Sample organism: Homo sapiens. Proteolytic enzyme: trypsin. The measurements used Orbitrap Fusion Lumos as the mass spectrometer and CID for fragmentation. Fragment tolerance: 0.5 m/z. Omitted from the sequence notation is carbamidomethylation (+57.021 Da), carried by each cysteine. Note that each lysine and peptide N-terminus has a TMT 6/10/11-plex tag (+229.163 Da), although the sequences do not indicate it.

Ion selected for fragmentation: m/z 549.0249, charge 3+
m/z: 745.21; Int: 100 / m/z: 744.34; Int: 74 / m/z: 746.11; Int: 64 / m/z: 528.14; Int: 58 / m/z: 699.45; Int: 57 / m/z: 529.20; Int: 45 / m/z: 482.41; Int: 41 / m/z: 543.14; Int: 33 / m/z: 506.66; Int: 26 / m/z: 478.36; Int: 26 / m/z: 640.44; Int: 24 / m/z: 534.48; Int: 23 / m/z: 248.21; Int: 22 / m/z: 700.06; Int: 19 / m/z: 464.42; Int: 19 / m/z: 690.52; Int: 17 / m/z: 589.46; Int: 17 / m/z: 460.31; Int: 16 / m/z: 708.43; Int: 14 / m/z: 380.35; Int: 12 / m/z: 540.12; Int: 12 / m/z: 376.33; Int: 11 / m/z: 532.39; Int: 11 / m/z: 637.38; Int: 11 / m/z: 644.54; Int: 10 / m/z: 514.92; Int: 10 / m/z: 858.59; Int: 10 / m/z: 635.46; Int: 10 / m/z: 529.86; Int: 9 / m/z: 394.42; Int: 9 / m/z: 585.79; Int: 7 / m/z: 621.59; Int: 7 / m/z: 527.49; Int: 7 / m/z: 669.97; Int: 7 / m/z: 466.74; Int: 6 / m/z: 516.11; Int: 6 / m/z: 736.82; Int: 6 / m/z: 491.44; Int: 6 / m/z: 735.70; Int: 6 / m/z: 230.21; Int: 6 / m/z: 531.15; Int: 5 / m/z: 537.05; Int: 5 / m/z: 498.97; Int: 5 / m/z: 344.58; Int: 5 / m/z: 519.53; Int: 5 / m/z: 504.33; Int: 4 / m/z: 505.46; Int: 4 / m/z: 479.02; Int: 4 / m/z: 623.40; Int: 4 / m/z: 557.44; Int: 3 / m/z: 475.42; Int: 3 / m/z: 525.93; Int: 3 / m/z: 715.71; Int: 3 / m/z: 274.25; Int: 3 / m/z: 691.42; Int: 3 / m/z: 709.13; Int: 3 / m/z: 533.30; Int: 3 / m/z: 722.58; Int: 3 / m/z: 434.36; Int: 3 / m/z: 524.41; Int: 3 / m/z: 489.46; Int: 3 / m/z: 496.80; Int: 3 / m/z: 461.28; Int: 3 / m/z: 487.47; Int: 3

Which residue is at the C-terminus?
Lysine [K].

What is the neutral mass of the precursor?
Using (m/z − 1.00728) × 3, the mass is 1644.053 Da.

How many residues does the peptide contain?
9 residues.

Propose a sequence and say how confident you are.
KLSAPVSQK (very strong, 98%)

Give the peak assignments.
[(376.33, "y1"), (394.42, "y5++ or b3++"), (464.42, "y7-H2O++"), (478.36, "b5++"), (504.33, "y2"), (528.14, "b6++"), (529.86, "y8++"), (543.14, "precursor-H2O+++"), (635.46, "b8++"), (690.52, "y4"), (691.42, "y4 13C"), (858.59, "y6 or b4")]

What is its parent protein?
MyoD family inhibitor domain-containing protein (MDFIC, Q9P1T7), residues 122 to 130.

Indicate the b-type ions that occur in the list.
b5, b6 and b8.